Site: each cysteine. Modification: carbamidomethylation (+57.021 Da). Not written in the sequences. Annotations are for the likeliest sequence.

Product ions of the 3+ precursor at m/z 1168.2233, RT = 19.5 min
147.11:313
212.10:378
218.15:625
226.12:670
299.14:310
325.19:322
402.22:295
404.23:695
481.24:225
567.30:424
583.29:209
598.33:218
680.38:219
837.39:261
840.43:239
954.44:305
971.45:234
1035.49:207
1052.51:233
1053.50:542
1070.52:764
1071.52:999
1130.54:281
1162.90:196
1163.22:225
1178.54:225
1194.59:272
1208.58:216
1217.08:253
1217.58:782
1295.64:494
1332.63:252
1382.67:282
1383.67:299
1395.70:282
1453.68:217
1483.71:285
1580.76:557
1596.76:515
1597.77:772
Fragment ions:
- 1071.52: b10 iso1
- 1070.52: b10
- 404.23: y3
- 226.12: int(PQ)
- 218.15: y2
- 1580.76: y13
- 1053.50: b10-NH3
- 1596.76: y28++
- 1295.64: b12
- 567.30: y4
- 212.10: int(PN)
- 325.19: int(PQV)
- 147.11: y1
- 299.14: int(PNS)
- 1383.67: y11 iso1
- 1483.71: y12
- 1382.67: y11
- 1194.59: y9
- 1217.08: y21++
- 840.43: b8
- 1052.51: b10-H2O
- 680.38: y5
- 598.33: b6
Match: VPNSSLNQTEPQVSSSH(ox)NPTSTEEQQLYWAK
Confidence: 25%
Competing matches: VPNSSLNQTEP(ox)QVSSSHNPTSTEEQQLYWAK, probability 10%
The site of the modification is ambiguous.

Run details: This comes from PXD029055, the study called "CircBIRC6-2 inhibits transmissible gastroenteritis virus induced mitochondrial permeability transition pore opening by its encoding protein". Sample species: Sus scrofa domesticus. IPEC-J2 cells transfected with Flag-BIRC6-236aa for 48 h, then infected with TGEV at 1 MOI for 12 h. Lysates immunoprecipitated with anti-Flag or IgG on protein A/G agarose, run on SDS-PAGE, trypsin digested, nanoLC-MS/MS on Orbitrap (DDA). Experimental condition: strain: IPEC-J2; material: cells; genotype: overexpression of Flag-BIRC6-236aa; treatment: TGEV infection; dose: 1 MOI; time: 12 h after infection. Protease used: trypsin. These are HCD spectra acquired on Orbitrap Fusion Lumos.